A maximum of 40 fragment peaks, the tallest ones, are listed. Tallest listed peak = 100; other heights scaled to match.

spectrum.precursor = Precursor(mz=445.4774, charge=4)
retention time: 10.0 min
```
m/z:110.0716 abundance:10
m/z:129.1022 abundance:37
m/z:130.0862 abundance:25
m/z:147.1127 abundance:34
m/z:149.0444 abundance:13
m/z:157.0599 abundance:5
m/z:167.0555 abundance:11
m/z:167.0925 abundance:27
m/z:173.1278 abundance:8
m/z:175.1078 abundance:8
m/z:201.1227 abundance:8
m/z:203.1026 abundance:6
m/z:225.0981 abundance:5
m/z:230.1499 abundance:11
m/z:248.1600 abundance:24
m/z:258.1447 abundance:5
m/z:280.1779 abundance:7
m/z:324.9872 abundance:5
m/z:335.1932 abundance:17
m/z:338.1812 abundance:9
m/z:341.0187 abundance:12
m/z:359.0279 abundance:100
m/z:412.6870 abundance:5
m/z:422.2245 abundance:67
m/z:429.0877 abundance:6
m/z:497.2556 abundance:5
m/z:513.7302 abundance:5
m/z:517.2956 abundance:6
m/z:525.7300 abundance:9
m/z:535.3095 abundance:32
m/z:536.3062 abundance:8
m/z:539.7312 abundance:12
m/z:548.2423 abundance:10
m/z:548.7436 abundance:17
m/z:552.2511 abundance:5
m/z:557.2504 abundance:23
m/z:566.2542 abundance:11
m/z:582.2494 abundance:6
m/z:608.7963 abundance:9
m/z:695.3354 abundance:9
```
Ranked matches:
  TTSHGSSK[+57.0215]GGSSLLSSTK [long shot, 20%]
  TTSH[+57.0215]GSSKGGSSLLSSTK [long shot, 15%]
These differ only in where the modification sits.
Peak labels (best match):
422.2245 y4
129.1022 y1-H2O
147.1127 y1
535.3095 y5
130.0862 y1-NH3
248.1600 y2
557.2504 b12-H2O++
335.1932 y3
566.2542 b12++
230.1499 y2-H2O
110.0716 imm. H
175.1078 a2
201.1227 internal-SL
173.1278 internal-SL-CO
517.2956 y5-H2O
203.1026 b2
513.7302 b11-H2O++
225.0981 internal-SH
497.2556 y15+++

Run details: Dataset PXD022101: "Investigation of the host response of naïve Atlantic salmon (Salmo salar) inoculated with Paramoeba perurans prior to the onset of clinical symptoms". The sample analysed here came from Salmo salar. Conditions of this sample: material: blood serum. Peptides were produced with trypsin as the protease. Mass spectrometer: Q Exactive. Fragmentation method: HCD.